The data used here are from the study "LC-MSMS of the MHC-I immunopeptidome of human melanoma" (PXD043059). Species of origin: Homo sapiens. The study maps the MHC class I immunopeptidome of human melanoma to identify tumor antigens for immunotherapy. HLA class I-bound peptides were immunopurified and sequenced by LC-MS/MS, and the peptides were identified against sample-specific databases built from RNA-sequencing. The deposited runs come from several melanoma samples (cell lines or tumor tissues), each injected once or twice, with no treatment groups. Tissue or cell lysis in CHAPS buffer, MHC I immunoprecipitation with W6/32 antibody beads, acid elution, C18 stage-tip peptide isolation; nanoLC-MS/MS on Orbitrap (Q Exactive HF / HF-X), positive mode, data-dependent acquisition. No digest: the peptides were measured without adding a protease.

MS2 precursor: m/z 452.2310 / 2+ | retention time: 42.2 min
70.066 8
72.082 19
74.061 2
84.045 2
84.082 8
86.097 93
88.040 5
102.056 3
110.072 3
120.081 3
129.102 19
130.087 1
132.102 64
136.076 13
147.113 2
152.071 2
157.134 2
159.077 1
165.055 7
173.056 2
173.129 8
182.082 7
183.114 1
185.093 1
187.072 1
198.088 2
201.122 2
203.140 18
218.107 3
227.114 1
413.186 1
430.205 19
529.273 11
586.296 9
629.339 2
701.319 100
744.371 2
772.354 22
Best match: SRADVGDAL (near certain, 99%)
Modifications: none
Formula: C36H62N12O15
Mass error: +1.9 ppm
Bonds covered: 5 of 8
Protein match: Chondroitin sulfate glucuronyltransferase (CHPF2, Q9P2E5)
Protein positions: 399-407
Taxon: Homo sapiens
Stretches of unproven order: S1-D4
Ion assignments:
mz,ion
132.102,y1 +L
203.140,y2 +A
430.205,b4
529.273,b5 +V
586.296,b6 +G
701.319,b7 +D
772.354,b8 +A
227.114,b2-NH3
159.077,internal AD-CO
173.056,internal GD
187.072,internal AD
72.082,Imm-V
86.097,Imm-L/I
88.040,Imm-D